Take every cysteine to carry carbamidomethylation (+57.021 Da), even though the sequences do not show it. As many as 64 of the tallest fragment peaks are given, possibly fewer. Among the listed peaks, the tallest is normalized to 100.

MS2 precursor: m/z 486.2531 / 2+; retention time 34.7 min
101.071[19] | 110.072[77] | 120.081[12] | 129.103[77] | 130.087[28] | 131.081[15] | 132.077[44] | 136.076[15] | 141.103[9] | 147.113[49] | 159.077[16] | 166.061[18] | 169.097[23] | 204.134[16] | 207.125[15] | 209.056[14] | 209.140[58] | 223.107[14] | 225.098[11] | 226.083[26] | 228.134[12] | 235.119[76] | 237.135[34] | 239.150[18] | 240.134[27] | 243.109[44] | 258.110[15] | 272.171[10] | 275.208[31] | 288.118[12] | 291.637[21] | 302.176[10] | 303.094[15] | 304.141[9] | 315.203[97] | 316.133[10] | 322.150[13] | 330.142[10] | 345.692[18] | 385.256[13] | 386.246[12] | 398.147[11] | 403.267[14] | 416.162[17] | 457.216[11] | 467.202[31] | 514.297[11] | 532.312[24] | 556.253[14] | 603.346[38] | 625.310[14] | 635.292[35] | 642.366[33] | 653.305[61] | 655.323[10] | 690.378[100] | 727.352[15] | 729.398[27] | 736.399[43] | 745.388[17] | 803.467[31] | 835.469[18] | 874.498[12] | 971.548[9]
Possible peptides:
- NQSPMVPAK [almost certain, 99%]
Modifications: none; Chemical formula: C41H70N12O13S; Intensity explained: 25%; Backbone bonds with an ion: 4 of 8; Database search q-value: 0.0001; Species: Homo sapiens; Order not fixed by the main ion series: N1-Q2, P4-V6, P7-A8
Ion assignments:
- y_3, 315.203
- y_1-H2O, 129.103
- y_1, 147.113
- b_2, 243.109
- y_6, 642.366
- y_1-NH3, 130.087
- y_7, 729.398
- b_2-NH3, 226.083
- immonium Q, 101.071
- b_2-H2O, 225.098
- b_3, 330.142
Further peaks fit a co-eluting peptide: PHSYPALSAEQKK [z=3] - b_2 235.119, y_2 275.208, b_3 322.150, y_3 403.267, y_4 532.312, y_5 603.346, b_6 653.305, y_6 690.378, y_7 803.467, y_8 874.498, y_9 971.548

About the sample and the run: Organism(s): Homo sapiens. Sample details: material: brain tissue; clinical group: idiopathic Parkinson's disease. The peptides result from digestion with trypsin. Data were collected with HCD fragmentation on Q Exactive HF.